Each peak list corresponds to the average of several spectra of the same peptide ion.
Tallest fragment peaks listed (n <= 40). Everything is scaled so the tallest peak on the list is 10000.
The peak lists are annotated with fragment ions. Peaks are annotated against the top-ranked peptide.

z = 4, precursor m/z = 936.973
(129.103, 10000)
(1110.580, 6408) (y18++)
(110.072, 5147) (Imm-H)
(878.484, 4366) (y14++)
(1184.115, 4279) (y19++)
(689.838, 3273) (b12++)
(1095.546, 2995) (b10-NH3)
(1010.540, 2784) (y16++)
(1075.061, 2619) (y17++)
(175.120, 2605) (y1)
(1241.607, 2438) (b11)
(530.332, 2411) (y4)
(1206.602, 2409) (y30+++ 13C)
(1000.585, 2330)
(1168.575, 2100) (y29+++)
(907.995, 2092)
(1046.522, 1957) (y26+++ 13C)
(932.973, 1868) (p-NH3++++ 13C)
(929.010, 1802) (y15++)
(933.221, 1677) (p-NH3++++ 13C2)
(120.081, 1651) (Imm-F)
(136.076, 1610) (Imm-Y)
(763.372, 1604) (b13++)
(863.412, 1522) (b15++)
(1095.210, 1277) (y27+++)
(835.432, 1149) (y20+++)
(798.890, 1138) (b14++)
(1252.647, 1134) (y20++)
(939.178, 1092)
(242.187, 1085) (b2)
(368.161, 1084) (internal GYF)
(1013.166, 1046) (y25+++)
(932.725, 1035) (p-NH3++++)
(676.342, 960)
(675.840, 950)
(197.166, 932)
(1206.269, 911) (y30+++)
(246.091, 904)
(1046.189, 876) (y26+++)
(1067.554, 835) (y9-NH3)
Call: KLGYFVTESSEHFAEYTPWFIKPGREDLIER
Chance of being right: 90%
Not ruled out: none
Mods: none
Elemental formula: C175H254N42O50
Calculated mass: 3743.8624 Da
Source protein: Alpha-galactosidase (melA, P06720)
Protein positions: 257-287
Residues the ladder does not order: G3-Y4, T7-E11, P18-D27, L28-E30

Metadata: Species of origin: Escherichia coli. Fragmentation was done with HCD.